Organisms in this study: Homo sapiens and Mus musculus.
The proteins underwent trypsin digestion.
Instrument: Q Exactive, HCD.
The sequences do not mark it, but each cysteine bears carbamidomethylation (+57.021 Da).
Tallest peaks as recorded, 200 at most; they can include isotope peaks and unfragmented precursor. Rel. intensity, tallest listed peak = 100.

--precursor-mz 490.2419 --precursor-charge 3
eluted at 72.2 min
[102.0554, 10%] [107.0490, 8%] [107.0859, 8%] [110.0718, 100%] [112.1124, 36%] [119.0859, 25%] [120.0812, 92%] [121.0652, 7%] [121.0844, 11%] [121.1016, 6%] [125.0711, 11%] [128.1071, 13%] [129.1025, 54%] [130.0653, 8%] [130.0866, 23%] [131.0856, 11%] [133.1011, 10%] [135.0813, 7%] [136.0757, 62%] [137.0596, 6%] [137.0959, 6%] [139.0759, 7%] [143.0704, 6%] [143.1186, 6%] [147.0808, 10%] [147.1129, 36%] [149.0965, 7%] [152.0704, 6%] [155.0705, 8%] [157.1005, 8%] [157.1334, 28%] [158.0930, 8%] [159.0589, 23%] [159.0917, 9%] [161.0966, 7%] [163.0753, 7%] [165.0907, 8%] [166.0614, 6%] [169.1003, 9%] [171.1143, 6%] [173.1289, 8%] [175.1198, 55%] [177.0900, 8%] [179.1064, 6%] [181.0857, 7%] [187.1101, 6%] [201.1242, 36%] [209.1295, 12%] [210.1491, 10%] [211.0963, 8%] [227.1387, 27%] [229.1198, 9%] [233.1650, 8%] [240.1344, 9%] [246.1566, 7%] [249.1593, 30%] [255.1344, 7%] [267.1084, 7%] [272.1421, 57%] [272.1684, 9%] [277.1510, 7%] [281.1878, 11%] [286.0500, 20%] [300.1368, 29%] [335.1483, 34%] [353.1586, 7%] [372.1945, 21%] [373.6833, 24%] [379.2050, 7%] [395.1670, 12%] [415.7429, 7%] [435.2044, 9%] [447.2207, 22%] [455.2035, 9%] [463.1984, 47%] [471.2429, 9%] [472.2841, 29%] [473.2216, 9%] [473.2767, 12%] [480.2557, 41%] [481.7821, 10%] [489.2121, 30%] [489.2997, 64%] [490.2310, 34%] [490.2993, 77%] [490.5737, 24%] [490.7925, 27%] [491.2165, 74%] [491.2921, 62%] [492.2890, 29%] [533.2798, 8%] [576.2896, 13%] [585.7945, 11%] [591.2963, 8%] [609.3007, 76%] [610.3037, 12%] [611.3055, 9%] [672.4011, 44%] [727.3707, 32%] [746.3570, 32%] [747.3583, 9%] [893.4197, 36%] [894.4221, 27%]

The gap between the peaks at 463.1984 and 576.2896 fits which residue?
Delta = 113.0912; match: leucine or isoleucine (L/I) (residue mass 113.0841).

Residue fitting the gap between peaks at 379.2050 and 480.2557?
The peaks are 101.0507 apart, matching threonine (T) with residue mass 101.0477.

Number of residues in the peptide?
11 residues long.

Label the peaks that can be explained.
175.1198 -> y1 +R, 379.2050 -> y3 +FG, 480.2557 -> y4 +T, 609.3007 -> y5 +E, 746.3570 -> y6 +H, 373.6833 -> y6 2+, 893.4197 -> y7 +F, 447.2207 -> y7 2+, 300.1368 -> b2 +[+26.0157]-IC, 463.1984 -> b3 +Y, 576.2896 -> b4 +I, 158.0930 -> y1-NH3, 591.2963 -> y5-H2O, 112.1124 -> a1, 272.1421 -> a2, 435.2044 -> a3, 267.1084 -> int HE, 102.0554 -> imm. E, 110.0718 -> imm. H, 120.0812 -> imm. F, 136.0757 -> imm. Y, 121.0844 -> imm. F isotope, 610.3037 -> y5 isotope, 611.3055 -> y5 2nd isotope, 747.3583 -> y6 isotope, 894.4221 -> y7 isotope

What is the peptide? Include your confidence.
{"[+26.0157]-ICYIFHETFGR": "fairly high, 90%"}